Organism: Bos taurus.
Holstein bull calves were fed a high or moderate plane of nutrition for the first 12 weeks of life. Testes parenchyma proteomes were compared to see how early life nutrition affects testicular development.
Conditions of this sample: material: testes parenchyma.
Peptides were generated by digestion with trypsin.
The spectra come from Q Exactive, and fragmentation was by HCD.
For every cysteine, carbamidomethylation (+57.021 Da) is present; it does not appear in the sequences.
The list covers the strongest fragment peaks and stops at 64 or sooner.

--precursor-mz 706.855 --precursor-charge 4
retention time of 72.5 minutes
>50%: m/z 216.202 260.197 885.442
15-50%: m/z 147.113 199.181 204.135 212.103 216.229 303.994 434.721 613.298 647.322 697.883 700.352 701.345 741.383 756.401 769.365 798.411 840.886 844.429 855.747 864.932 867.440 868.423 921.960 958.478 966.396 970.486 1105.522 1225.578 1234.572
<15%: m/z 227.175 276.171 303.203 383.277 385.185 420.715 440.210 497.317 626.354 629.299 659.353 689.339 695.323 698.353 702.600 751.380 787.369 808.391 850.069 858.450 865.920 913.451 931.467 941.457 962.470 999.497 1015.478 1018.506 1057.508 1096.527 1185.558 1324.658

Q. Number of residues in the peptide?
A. 24 residues in total.

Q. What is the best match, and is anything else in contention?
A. RILNEDGSPNLDFKPEDQPHFDIK, 0.99

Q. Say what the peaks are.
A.
147.113,y1
199.181,int IL-CO
212.103,int PN
227.175,int IL
260.197,y2
276.171,int FK
383.277,b3
497.317,b4
613.298,y10^2+
626.354,b5
647.322,y16^3+
659.353,y5
702.600,precursor-NH3^4+
741.383,b6
756.401,y6
798.411,b7
808.391,y13^2+
855.747,b22^3+
864.932,y14^2+
867.440,b8-H2O
868.423,b8-NH3
885.442,b8
913.451,b16^2+
921.960,y15^2+
962.470,b17-NH3^2+
970.486,y16^2+
999.497,y8
1096.527,b10
1225.578,y10
1324.658,b12
Probable second peptide in the scan: HTFSGVASVESSSGEAFHVGK/3 at m/z 707.34, with y2 204.135, y3 303.203, b8 787.369, y8 844.429, y9 931.467, b10 1015.478, y11 1105.522, y12 1234.572